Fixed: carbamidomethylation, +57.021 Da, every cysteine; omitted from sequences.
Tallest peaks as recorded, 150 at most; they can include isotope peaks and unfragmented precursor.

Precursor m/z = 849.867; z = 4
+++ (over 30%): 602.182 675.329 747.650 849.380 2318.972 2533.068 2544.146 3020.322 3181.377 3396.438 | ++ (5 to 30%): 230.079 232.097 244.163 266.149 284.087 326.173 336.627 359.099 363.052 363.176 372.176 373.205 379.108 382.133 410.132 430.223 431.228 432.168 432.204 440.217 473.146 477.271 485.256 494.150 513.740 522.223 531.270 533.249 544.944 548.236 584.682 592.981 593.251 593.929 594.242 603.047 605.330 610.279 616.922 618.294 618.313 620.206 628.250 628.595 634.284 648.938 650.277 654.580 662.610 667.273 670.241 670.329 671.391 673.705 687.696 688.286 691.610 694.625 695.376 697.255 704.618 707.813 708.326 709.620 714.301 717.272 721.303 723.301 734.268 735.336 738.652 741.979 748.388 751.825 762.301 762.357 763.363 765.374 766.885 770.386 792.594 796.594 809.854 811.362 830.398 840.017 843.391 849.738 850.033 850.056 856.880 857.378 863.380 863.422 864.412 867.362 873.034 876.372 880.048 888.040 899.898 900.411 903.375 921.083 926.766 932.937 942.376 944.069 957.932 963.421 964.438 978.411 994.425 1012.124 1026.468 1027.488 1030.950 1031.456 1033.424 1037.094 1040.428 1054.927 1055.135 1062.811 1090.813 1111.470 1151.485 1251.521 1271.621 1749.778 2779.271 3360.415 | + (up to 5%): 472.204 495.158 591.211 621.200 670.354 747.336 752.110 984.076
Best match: ESCNEIDVHPPGKDDLCCIMYTSGSTGEPK [high, 90%]
Modified residues: only the fixed ones | Calculated mass: 3395.4414 Da | Matched intensity: 26% | Protein match: Long-chain-fatty-acid--CoA ligase 1 (FAA1, P30624) | Position in protein: 249-278 | Organism: Saccharomyces cerevisiae | Residues whose order the peaks leave open: E1-C3, N4-E5, I6-C18, I19-M20, P29-K30
Ion assignments: y2 244.163 | b3-H2O 359.099 | y3 373.205 | y4 430.223 | y4 M+1 431.228 | y9++ 432.204 | internal NEID 472.204 | b4-H2O 473.146 | y10++ 513.740 | y5 531.270 | b5-H2O 602.182 | internal PPGKDD 610.279 | y6 618.313 | b5 620.206 | y7 675.329 | b18+++ 709.620 | y8 762.357 | y8 M+1 763.363 | y9 863.422 | y10 1026.468 | b18-H2O++ 1054.927 | b19-H2O++ 1111.470 | y27 3020.322 | prec 3396.438

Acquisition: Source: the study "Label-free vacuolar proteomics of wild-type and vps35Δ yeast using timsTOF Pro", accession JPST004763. Derived from Saccharomyces cerevisiae. Recorded for this sample: strain: BY4741; material: isolated vacuoles; genotype: vps35 deletion; time: stationary phase. Enzymatic digestion was performed using trypsin. The mass spectrometer was timsTOF Pro.